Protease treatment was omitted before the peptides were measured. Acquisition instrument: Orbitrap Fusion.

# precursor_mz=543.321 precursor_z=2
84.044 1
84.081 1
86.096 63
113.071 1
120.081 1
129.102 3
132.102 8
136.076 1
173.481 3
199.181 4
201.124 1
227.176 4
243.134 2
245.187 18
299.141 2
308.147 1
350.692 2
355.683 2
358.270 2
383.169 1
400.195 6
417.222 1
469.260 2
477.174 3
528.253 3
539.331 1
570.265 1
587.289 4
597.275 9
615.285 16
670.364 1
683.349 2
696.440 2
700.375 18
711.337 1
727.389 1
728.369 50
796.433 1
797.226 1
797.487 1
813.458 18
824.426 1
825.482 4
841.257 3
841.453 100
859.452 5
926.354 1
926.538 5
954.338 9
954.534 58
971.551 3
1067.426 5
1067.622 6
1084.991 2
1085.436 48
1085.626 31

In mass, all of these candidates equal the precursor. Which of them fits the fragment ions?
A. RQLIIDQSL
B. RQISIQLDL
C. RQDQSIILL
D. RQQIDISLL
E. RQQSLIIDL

Choose C, RQDQSIILL. The number of matched b and y ions is 2 for A, 2 for B, 10 for C, 4 for D and 2 for E.

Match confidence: 0.99
Peak identities:
132.10  y(1) +L
245.19  y(2) +L
358.27  y(3) +I
400.20  b(3) +RQD
528.25  b(4) +Q
615.29  b(5) +S
308.15  b(5)^2
728.37  b(6) +I
841.45  b(7) +I
954.53  b(8) +L
227.18  y(2)-H2O
383.17  b(3)-NH3
597.28  b(5)-H2O
299.14  b(5)-H2O^2
711.34  b(6)-NH3
355.68  b(6)-H2O^2
824.43  b(7)-NH3
469.26  b(8)-NH3^2
587.29  a(5)
700.38  a(6)
813.46  a(7)
926.54  a(8)
1085.63  parent
201.12  int SI
84.04  imm. Q-NH3
86.10  imm. L/I